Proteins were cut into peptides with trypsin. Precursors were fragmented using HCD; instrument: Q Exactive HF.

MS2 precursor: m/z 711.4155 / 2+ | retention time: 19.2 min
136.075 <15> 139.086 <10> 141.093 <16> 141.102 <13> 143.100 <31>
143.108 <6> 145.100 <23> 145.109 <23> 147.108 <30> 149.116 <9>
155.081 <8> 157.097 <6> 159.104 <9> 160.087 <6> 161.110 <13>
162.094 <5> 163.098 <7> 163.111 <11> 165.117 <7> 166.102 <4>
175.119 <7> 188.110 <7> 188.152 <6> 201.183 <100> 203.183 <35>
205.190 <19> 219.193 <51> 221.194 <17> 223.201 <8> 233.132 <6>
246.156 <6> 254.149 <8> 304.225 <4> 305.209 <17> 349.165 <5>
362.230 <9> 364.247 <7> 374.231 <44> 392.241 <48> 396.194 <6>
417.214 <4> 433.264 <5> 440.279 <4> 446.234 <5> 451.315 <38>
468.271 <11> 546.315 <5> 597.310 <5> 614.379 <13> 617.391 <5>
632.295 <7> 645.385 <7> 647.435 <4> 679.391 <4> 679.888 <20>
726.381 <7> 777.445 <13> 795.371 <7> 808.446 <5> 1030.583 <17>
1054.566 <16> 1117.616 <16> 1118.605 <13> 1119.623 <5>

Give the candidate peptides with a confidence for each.
[iTRAQ8plex]-SPGVYYK[iTRAQ8plex]
Estimated confidence: 0.95
Other possibilities: none close

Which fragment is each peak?
136.075: Imm-Y; 305.209: cleaved tag; 364.247: a1; 392.241: b1; 451.315: y1; 546.315: b3; 614.379: y2; 617.391: a4; 645.385: b4; 777.445: y3; 808.446: b5; 1030.583: y6

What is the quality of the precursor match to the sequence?
The calculated m/z comes out at 711.4161, for an error of -0.8 ppm.

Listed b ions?
b1, b3, b4 and b5.

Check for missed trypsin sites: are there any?
None present.

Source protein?
DNA-directed RNA polymerase subunit beta (rpoB, B0JGK6), residues 134 to 140.